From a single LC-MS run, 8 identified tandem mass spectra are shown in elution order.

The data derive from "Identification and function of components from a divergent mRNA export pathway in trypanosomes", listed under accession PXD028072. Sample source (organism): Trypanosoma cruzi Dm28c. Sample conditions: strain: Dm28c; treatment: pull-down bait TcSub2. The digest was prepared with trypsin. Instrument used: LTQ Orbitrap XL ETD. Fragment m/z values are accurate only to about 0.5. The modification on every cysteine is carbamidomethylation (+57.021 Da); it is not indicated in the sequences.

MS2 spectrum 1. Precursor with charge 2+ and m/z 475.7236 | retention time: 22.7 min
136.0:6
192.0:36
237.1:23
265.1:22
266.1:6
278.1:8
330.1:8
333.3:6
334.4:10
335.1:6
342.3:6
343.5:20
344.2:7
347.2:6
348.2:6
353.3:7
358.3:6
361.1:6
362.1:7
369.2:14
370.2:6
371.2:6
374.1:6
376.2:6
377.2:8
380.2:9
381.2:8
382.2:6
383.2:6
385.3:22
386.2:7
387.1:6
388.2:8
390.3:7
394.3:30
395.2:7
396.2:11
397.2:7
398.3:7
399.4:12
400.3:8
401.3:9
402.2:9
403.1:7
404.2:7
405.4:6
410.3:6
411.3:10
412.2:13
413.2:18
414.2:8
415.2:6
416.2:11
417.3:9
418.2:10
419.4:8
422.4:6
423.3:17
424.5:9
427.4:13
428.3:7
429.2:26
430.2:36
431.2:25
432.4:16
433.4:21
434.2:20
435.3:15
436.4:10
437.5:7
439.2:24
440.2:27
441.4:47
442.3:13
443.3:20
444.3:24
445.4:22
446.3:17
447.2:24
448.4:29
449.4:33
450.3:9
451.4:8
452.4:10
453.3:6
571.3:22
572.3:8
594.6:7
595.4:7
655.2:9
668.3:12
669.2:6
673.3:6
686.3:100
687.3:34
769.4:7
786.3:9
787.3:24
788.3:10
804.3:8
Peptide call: YTDHGVMK (prob. 99%)
Modified residues: none | Molecular formula: C41H63N11O13S | Monoisotopic mass: 949.4328 Da | Precursor error: -0.1 ppm | Protein match: RNA helicase (TCDM_04204, V5B1V6) | Order taken from the database: none
Fragment assignments: y2 (278.1); y3 (377.2); y4 (434.2); y5 (571.3); y6 (686.3); y7 (787.3); y7(2+) (394.3); b2 (265.1); b3 (380.2); b6 (673.3); b7 (804.3); y6-H2O (668.3); y7-H2O (769.4); b3-H2O (362.1); b6-H2O (655.2); b7-H2O (786.3); a2 (237.1); y5 iso1 (572.3); y6 iso1 (687.3); y7 iso1 (788.3)

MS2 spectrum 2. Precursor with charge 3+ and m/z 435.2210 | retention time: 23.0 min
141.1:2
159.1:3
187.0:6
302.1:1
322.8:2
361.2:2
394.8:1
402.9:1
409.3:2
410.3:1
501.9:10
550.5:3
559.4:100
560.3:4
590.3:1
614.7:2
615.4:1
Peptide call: GEDGKVQNDTIK (prob. 90%)
Modified residues: none | Molecular formula: C53H90N16O22 | Monoisotopic mass: 1302.6416 Da | Precursor error: -0.3 ppm | Order taken from the database: G1-E2, G4-K12
Fragment assignments: y9(2+) (501.9); y10(2+) (559.4); b2 (187.0); y10-H2O(2+) (550.5); a2 (159.1)

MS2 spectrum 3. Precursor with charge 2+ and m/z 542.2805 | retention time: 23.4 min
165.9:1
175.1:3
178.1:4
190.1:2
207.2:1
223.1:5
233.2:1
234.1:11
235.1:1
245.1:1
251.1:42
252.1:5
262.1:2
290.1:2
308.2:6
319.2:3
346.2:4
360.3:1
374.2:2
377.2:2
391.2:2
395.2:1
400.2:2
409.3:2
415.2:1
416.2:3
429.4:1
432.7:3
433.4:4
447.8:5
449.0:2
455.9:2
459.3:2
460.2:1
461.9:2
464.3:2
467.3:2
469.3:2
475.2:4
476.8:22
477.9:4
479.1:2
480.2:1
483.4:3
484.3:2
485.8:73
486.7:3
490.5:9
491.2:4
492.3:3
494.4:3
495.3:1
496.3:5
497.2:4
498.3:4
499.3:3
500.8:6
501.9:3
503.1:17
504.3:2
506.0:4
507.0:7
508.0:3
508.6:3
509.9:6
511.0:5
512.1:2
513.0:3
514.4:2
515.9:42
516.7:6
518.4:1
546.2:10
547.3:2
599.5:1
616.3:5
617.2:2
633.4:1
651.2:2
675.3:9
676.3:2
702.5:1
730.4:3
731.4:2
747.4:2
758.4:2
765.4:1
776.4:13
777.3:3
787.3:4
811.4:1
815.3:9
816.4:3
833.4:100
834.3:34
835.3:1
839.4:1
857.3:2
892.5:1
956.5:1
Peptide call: LHGTELNGSR (prob. 99%)
Modified residues: none | Molecular formula: C44H74N16O16 | Monoisotopic mass: 1082.5469 Da | Precursor error: -0.4 ppm | Order taken from the database: L6-N7, G8-S9
Fragment assignments: y1 (175.1); y3 (319.2); y5 (546.2); y6 (675.3); y7 (776.4); y8 (833.4); y9(2+) (485.8); b2 (251.1); b3 (308.2); b4 (409.3); y4-NH3 (416.2); y8-H2O (815.3); y9-H2O(2+) (476.8); b2-NH3 (234.1); b7-H2O (747.4); a2 (223.1); y5 iso1 (547.3); y6 iso1 (676.3); y7 iso1 (777.3); y8 iso1 (834.3)

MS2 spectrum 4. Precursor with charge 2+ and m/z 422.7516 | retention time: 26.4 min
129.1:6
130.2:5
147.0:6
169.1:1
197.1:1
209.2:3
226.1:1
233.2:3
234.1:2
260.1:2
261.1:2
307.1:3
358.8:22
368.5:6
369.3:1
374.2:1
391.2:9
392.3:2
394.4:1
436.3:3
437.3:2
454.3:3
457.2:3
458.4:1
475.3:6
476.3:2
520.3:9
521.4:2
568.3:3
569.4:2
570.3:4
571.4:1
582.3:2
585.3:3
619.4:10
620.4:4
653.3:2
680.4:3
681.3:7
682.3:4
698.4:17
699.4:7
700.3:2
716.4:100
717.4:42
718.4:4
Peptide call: KPVEMLK (prob. 99%)
Modified residues: none | Molecular formula: C38H69N9O10S | Monoisotopic mass: 843.4888 Da | Precursor error: -0.2 ppm | Protein match: Uncharacterized protein (TCDM_06825, V5BFQ6) | Order taken from the database: none
Fragment assignments: y1 (147.0); y3 (391.2); y4 (520.3); y5 (619.4); y6 (716.4); y6(2+) (358.8); b4 (454.3); b5 (585.3); b6 (698.4); y1-H2O (129.1); b2-NH3 (209.2); b3-H2O (307.1); b4-H2O (436.3); b5-NH3 (568.3); b6-H2O (680.4); b6-NH3 (681.3); y3 iso1 (392.3); y4 iso1 (521.4); y5 iso1 (620.4); b6-NH3 iso1 (682.3); y6 iso1 (717.4)

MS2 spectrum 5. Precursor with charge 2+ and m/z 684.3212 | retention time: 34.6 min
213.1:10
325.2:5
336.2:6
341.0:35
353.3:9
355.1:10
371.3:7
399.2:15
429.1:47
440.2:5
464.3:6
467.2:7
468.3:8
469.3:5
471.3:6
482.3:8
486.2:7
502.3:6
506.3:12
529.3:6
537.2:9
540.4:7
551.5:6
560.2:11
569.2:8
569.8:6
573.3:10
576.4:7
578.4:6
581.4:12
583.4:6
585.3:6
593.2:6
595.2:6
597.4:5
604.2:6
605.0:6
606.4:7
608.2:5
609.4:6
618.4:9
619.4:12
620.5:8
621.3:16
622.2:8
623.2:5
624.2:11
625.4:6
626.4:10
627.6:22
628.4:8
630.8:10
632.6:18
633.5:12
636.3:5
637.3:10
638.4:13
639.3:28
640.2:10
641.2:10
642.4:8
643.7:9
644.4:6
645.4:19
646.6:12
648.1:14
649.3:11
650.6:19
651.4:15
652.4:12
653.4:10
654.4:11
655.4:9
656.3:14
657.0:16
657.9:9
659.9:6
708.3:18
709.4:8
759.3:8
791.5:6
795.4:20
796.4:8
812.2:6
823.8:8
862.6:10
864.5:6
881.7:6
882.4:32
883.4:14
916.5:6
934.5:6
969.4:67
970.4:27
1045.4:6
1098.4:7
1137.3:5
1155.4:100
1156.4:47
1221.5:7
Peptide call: LVGESSSSDEMVK (prob. 99%)
Modified residues: none | Molecular formula: C55H94N14O24S | Monoisotopic mass: 1366.6286 Da | Precursor error: -0.6 ppm | Protein match: Calpain-like cysteine peptidase (TCDM_09423, V5BEL3) | Order taken from the database: L1-V2, E10-V12
Fragment assignments: y4 (506.3); y5 (621.3); y6 (708.3); y7 (795.4); y8 (882.4); y9 (969.4); y10 (1098.4); y11 (1155.4); y11(2+) (578.4); b2 (213.1); b4 (399.2); b5 (486.2); b6 (573.3); b12 (1221.5); b5-H2O (468.3); a4 (371.3); y5 iso1 (622.2); y6 iso1 (709.4); y7 iso1 (796.4); y8 iso1 (883.4); y9 iso1 (970.4); y11 iso1 (1156.4)

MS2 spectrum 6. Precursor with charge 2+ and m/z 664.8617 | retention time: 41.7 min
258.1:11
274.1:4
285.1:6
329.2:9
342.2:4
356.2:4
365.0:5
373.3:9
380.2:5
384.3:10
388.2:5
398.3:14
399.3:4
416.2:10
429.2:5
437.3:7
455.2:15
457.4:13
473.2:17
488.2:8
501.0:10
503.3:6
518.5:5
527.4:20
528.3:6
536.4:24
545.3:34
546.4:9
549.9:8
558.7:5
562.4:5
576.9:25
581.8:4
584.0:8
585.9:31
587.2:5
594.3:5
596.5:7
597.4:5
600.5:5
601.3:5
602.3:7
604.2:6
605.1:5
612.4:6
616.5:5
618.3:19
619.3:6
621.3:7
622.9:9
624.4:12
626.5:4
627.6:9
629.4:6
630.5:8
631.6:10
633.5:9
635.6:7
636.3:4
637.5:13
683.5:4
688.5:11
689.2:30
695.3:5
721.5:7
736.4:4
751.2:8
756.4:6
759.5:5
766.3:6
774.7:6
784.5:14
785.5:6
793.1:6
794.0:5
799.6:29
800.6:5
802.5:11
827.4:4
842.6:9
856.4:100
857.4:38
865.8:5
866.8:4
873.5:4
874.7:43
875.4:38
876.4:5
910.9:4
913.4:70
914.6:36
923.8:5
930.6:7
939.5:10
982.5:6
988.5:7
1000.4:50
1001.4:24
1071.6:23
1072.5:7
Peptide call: SAVASGPITGDVVR (prob. 99%)
Modified residues: none | Molecular formula: C56H97N17O20 | Monoisotopic mass: 1327.7096 Da | Precursor error: -0.6 ppm | Protein match: U5 small nuclear ribonucleoprotein component (TCDM_06669, V5AW74) | Order taken from the database: S1-A2, V13-R14
Fragment assignments: y2 (274.1); y3 (373.3); y4 (488.2); y5 (545.3); y7 (759.5); y8 (856.4); y9 (913.4); y9(2+) (457.4); y10 (1000.4); y10(2+) (501.0); y11 (1071.6); y11(2+) (536.4); y12(2+) (585.9); b3 (258.1); b4 (329.2); b5 (416.2); b6 (473.2); b8 (683.5); b9 (784.5); y3-NH3 (356.2); y10-H2O (982.5); b5-H2O (398.3); b6-H2O (455.2); b9-H2O (766.3); a5 (388.2); a9 (756.4); b5-H2O iso1 (399.3); y5 iso1 (546.4); b9 iso1 (785.5); y8 iso1 (857.4); y9 iso1 (914.6); y10 iso1 (1001.4); y11 iso1 (1072.5)

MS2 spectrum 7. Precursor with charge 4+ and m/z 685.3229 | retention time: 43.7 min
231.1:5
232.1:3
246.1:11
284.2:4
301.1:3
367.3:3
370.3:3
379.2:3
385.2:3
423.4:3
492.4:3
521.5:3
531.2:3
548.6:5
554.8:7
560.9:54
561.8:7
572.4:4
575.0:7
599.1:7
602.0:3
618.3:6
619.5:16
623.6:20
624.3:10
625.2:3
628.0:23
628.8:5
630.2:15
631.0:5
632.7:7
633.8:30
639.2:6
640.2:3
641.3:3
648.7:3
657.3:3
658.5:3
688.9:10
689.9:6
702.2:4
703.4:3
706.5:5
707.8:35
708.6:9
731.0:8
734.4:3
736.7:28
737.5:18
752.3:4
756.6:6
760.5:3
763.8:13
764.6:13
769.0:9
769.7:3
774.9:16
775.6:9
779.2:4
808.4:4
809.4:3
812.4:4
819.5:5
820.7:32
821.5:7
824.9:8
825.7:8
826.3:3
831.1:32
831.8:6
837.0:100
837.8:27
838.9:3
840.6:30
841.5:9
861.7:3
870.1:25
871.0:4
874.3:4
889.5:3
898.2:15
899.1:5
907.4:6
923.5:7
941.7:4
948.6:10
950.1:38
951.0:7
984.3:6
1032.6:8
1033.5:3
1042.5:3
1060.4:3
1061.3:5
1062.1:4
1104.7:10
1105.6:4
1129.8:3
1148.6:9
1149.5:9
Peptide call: TEWNSGPATDPATHAVLFSSGYHHR (prob. 99%)
Modified residues: none | Molecular formula: C121H172N36O38 | Monoisotopic mass: 2737.2633 Da | Precursor error: -0.3 ppm | Protein match: RRM domain-containing protein (TCDM_04393, V5BL51) | Order taken from the database: T1-E2, P7-T9, P11-A15, V16-R25
Fragment assignments: y15(2+) (840.6); y15(3+) (560.9); y16(2+) (898.2); y19(2+) (1032.6); y19(3+) (688.9); y20(3+) (707.8); y21(2+) (1104.7); y21(3+) (736.7); y22(3+) (774.9); y23(3+) (837.0); b2 (231.1); b4 (531.2); b5 (618.3); b15(2+) (769.0); b6-H2O (657.3); y17(2+) or b18(2+) (948.6)

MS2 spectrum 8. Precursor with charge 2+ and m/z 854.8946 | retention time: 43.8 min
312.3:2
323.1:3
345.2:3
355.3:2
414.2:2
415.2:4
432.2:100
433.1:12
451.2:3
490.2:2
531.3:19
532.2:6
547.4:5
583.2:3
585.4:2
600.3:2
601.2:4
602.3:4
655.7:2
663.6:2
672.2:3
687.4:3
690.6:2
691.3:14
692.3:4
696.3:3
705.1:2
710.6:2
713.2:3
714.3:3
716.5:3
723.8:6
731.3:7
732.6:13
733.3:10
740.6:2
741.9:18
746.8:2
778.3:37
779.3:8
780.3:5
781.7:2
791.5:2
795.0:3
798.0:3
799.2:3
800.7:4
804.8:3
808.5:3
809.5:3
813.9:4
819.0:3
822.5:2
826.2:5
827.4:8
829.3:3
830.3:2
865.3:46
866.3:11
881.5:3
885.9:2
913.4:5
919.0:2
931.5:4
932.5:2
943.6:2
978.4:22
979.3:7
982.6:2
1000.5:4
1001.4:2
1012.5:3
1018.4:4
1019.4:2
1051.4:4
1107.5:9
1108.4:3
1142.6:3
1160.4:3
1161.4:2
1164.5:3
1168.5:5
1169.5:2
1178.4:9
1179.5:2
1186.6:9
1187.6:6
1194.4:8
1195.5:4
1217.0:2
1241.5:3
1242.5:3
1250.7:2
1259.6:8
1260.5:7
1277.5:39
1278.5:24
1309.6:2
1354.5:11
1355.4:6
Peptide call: ILQCSELSSCVPCR (prob. 99%)
Modified residues: only the fixed ones | Molecular formula: C68H117N21O24S3 | Monoisotopic mass: 1707.7742 Da | Precursor error: +0.2 ppm | Protein match: Mitochondrial RNA binding complex 1 subunit (TCDM_03925, V5BHU4) | Order taken from the database: P12-R14
Fragment assignments: y3 (432.2); y4 (531.3); y5 (691.3); y6 (778.3); y7 (865.3); y8 (978.4); y9 (1107.5); y10 (1194.4); y11 (1354.5); y12(2+) (741.9); b6 (731.3); b8 (931.5); b9 (1018.4); b10 (1178.4); b11 (1277.5); y3-NH3 (415.2); b6-H2O (713.2); b6-NH3 (714.3); b7-NH3 (827.4); b8-H2O (913.4); b9-H2O (1000.5); b10-H2O (1160.4); b11-H2O (1259.6); y3 iso1 (433.1); y4 iso1 (532.2); y5 iso1 (692.3); y6 iso1 (779.3); y7 iso1 (866.3); b8 iso1 (932.5); y8 iso1 (979.3); b9 iso1 (1019.4); y9 iso1 (1108.4); b10 iso1 (1179.5); y10 iso1 (1195.5); b11 iso1 (1278.5); y11 iso1 (1355.4)